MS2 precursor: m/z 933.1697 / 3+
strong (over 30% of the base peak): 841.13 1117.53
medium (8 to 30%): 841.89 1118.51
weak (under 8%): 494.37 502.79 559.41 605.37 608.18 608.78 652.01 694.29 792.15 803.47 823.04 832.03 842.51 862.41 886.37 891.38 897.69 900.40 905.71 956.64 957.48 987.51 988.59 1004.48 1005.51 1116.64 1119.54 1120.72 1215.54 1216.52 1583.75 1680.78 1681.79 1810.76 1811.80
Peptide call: (tmtpro)-EEPSSGLLPPPSSPMPSPTPGK(tmtpro) (90%)
Modified residues: a TMTpro tag on the N-terminus and a TMTpro tag on K22
Calculated monoisotopic mass: 2796.4865 Da
Share of listed intensity explained: 70%
Bond coverage: 8 of 21
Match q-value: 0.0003
Observed mass: 2796.487 Da
What each peak is: 494.37 (y7++) | 605.37 (y3) | 608.18 (y9++) | 803.47 (y5) | 841.13 (y14++) | 891.38 (b6) | 897.69 (y15++) | 987.51 (y7) | 988.59 (y7 isotope) | 1004.48 (b7) | 1005.51 (b7 isotope) | 1117.53 (b8) | 1215.54 (y9) | 1216.52 (y9 isotope) | 1583.75 (y13) | 1680.78 (y14) | 1681.79 (y14 isotope)

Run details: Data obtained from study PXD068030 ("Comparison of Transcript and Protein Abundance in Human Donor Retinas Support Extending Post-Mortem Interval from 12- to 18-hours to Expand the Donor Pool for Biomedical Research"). Species sampled: Homo sapiens. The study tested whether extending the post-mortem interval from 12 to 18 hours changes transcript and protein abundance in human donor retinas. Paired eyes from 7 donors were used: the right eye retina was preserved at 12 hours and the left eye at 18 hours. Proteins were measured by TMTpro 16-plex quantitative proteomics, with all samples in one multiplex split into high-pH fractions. Sample details: material: retina (macular punch inferior to fovea); mixed in multiplex: post-mortem interval 12 h and 18 h, 7 donors; fraction: high pH fraction 25% acetonitrile. Protease used: trypsin. Fragmentation was carried out by CID, with Orbitrap Eclipse as the instrument. Fragment masses are of low resolution, good to about 0.5 m/z.